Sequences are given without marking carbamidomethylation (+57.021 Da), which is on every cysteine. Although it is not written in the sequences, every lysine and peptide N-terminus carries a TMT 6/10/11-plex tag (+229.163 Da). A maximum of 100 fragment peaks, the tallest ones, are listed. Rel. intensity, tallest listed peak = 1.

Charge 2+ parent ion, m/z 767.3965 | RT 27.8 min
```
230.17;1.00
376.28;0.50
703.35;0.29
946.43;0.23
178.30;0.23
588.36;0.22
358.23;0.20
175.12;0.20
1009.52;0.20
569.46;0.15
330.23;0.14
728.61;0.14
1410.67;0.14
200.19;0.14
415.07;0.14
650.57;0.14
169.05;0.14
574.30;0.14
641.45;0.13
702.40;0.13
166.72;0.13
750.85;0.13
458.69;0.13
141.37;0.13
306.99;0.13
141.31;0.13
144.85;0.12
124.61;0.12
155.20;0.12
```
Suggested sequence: QTEDENPDK
Confidence in the match: 0.99
Competing matches: none
PTMs: only the fixed ones; Molecular formula: C58[13C]8H106N14[15N]2O25; Calculated monoisotopic mass: 1532.7724 Da; Precursor mass error: +3.9 ppm; Intensity explained: 47%; Bond coverage: 5 of 8; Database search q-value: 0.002; Protein: DmX-like protein 1 (Dmxl1, Q6PNC0); Organism: Mus musculus; Residues whose order the peaks leave open: T2-D4, P7-D8
Peak identities: 376.28 [y1], 588.36 [y3], 702.40 [y4], 358.23 [b1], 703.35 [b4], 946.43 [b6], 330.23 [a1], 230.17 [cleaved tag]

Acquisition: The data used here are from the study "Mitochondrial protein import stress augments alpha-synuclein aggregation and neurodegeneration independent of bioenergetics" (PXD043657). The sample was sourced from Mus musculus. Conditions of this sample: material: spinal cord, Triton X-100 insoluble fraction; extract: 0.5% Triton X-100 insoluble fraction. Proteins were digested with trypsin. Acquisition was done on Orbitrap Fusion Lumos.